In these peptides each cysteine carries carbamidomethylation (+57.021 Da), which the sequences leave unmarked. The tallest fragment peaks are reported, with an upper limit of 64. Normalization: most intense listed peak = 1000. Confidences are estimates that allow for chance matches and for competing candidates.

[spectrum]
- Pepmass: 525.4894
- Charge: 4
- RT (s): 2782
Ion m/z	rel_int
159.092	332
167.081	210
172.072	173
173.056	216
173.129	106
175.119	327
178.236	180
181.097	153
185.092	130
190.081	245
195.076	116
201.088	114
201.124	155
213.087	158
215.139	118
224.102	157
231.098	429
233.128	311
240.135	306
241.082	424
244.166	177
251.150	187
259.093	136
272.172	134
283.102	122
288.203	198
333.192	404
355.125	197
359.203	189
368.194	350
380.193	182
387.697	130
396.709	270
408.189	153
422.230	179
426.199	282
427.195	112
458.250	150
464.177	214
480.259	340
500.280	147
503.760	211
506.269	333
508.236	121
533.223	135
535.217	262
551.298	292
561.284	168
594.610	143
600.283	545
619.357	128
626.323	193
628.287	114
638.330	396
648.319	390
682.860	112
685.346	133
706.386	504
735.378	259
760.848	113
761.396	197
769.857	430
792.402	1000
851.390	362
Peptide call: DGQPYCEKDYHSLFSPR
Assignment confidence: confident, 99%
Molecular formula: C92H131N25O30S
Theoretical neutral mass: 2097.9214 Da
Cleavages seen: 12 of 16
Protein: Paxillin (Pxn, Q8VI36)
Residues: 400-416
Order not shown by the fragments: D1-G2, C6-D9
Identified fragments: [(600.283, "y14+++"), (706.386, "y6"), (769.857, "y12++"), (851.390, "y13++"), (506.269, "y4"), (175.119, "y1"), (173.056, "b2"), (503.760, "y8++"), (359.203, "y3"), (422.230, "y7++"), (272.172, "y2"), (619.357, "y5"), (283.102, "b3-H2O"), (760.848, "y12-H2O++")]

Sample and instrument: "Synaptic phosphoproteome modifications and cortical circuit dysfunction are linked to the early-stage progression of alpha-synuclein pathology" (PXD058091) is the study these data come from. The sample under study is from Mus musculus. Proteolysis was carried out with trypsin. Fragment spectra were generated by HCD and measured on Orbitrap Fusion Lumos.